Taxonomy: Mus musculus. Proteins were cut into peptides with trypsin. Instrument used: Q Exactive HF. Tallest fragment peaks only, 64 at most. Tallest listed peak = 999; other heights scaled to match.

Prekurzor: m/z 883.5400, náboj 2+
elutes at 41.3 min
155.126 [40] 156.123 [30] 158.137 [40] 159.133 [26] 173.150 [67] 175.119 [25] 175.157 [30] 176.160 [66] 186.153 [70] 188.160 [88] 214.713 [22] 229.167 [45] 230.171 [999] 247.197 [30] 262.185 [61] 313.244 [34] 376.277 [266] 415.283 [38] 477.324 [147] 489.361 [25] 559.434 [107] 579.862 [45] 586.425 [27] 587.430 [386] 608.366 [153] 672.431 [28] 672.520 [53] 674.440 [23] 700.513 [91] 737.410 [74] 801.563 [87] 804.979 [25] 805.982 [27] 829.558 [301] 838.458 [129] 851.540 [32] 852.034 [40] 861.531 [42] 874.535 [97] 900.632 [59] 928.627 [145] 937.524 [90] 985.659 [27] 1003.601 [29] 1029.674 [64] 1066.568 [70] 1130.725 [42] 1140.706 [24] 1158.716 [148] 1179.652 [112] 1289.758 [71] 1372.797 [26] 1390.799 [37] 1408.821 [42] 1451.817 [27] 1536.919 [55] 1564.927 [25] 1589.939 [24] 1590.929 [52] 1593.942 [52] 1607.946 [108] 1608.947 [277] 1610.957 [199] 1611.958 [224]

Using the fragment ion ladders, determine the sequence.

With a charge of 2+, the precursor at m/z 883.5400 amounts to 1765.065 Da as a neutral molecule.

y series, C-terminal end first, starting from the mass of water plus a proton (19.018):
y1 376.277: +357.259 = K(+229.16)
y2 477.324: +101.047 = T
y3 608.366: +131.042 = M
y4 737.410: +129.044 = E
y5 838.458: +101.048 = T
y6 937.524: +99.066 = V
y7 1066.568: +129.044 = E
y8 1179.652: +113.084 = L/I
Last y ion to whole peptide (MH+): 586.42 = K(+229.16) with the terminal +229.16

Reading the b ions from the N-terminus, with a proton (1.007) as the start:
b1 587.430: +586.423 = K(+229.16) with the terminal +229.16
b2 700.513: +113.083 = L/I
b3 829.558: +129.045 = E
b4 928.627: +99.069 = V
b5 1029.674: +101.047 = T
b6 1158.716: +129.042 = E
b7 1289.758: +131.042 = M
b8 1390.799: +101.041 = T
Last b ion to whole peptide (MH+, less water): 357.26 = K(+229.16)

Answer: the peptide is [TMT6plex]-K[TMT6plex]LEVTEMTK[TMT6plex], with calculated mass 1765.063 Da. Note that the steps do not separate L from I.

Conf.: 99%
Peak assignments: 230.171 = whole tag, 376.277 = y1, 477.324 = y2, 559.434 = a1, 579.862 = b6²⁺, 587.430 = b1, 608.366 = y3, 672.520 = a2, 700.513 = b2, 737.410 = y4, 801.563 = a3, 829.558 = b3, 838.458 = y5, 874.535 = precursor-H2O²⁺, 900.632 = a4, 928.627 = b4, 937.524 = y6, 1029.674 = b5, 1066.568 = y7, 1130.725 = a6, 1140.706 = b6-H2O, 1158.716 = b6, 1179.652 = y8, 1289.758 = b7, 1372.797 = b8-H2O, 1390.799 = b8